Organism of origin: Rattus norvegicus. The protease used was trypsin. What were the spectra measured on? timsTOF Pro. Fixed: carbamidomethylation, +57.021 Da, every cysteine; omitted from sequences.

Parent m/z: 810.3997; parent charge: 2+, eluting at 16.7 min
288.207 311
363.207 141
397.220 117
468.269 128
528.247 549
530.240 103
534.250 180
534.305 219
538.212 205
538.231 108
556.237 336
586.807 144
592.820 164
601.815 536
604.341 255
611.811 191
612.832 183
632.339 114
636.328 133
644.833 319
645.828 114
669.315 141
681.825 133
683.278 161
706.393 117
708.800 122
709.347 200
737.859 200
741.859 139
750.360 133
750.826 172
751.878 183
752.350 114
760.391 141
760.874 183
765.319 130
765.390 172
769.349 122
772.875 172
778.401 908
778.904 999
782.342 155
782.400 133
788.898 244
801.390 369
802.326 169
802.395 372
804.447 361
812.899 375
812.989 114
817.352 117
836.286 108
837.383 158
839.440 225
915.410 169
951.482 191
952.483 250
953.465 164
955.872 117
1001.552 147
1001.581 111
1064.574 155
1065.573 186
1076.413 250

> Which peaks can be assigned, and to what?
288.207 = y_2 | 538.231 = b_5-18 | 556.237 = b_5 | 592.820 = y_10-17^2 | 604.341 = y_5 | 612.832 = y_11-64^2 | 636.328 = y_11-17^2 | 644.833 = y_11^2 | 669.315 = b_6 | 709.347 = y_12^2 | 752.350 = b_7-64 | 778.401 = parent-64^2 | 778.904 = parent-64^2 isotope | 801.390 = parent-18^2 | 804.447 = y_7 | 915.410 = b_8 | 951.482 = y_8 | 1064.574 = y_9 | 1065.573 = y_9 isotope

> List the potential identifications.
TTESHLM[Oxidation]VTSQTLR - very strong

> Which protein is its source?
DCC-interacting protein 13-beta (Appl2, B4F779), residues 530 to 543.

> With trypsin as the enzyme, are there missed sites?
None present.